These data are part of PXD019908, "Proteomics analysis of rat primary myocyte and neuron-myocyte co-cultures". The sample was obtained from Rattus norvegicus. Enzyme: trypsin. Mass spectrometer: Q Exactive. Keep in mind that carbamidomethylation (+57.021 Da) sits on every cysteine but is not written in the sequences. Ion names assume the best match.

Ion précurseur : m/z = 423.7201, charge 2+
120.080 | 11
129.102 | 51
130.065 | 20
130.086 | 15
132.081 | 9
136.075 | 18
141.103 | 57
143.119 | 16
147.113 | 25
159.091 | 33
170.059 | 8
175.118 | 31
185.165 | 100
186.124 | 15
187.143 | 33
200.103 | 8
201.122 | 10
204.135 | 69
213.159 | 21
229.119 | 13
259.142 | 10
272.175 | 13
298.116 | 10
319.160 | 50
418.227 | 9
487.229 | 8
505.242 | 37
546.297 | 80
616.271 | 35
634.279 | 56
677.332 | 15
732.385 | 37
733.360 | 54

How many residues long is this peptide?
7 residues long.

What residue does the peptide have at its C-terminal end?
Arginine, symbol R.

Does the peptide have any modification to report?
None.

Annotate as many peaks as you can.
m/z 175.118: y1
m/z 505.242: y4
m/z 634.279: y5
m/z 733.360: y6
m/z 213.159: b2
m/z 487.229: y4-H2O
m/z 616.271: y5-H2O
m/z 185.165: a2

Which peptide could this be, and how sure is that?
{"LVEENSR": "very likely, 95%"}

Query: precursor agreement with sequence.
Calculation gives m/z 423.7194, hence an error of +1.6 ppm.

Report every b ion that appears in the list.
b2.

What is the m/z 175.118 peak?
The identity of the m/z 175.118 peak is y1: the last residue (R), charge 1+.